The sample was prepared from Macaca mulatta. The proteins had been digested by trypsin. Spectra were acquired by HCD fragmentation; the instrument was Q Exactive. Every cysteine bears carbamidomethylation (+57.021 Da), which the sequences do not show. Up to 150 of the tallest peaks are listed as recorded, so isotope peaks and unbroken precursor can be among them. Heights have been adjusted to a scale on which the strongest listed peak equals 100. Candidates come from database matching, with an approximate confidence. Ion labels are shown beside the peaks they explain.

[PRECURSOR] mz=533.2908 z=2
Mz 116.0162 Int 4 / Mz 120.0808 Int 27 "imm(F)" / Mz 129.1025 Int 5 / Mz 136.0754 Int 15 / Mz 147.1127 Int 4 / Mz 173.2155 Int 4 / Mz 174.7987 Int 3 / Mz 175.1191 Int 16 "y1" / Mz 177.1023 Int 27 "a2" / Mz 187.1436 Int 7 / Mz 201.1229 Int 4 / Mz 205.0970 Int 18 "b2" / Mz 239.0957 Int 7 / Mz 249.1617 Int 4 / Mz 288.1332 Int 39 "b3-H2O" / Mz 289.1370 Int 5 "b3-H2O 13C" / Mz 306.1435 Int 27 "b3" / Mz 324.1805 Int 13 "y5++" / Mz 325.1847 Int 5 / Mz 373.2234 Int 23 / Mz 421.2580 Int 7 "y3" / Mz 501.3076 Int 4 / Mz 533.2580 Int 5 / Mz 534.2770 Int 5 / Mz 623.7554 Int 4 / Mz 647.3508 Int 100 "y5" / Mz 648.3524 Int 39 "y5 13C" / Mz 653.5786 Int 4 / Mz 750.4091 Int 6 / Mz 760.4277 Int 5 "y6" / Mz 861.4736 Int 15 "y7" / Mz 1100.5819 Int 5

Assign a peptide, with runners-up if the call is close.
GFTIPEVFR (prob. 99%)

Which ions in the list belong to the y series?
y1, y3, y5, y6 and y7.

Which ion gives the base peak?
Peak at m/z 647.3508, assigned y5: the last 5 residues (PEVFR), charge 1+.

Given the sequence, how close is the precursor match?
The deviation from the calculated m/z of 533.2900 is +1.5 ppm.

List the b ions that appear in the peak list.
b2 and b3.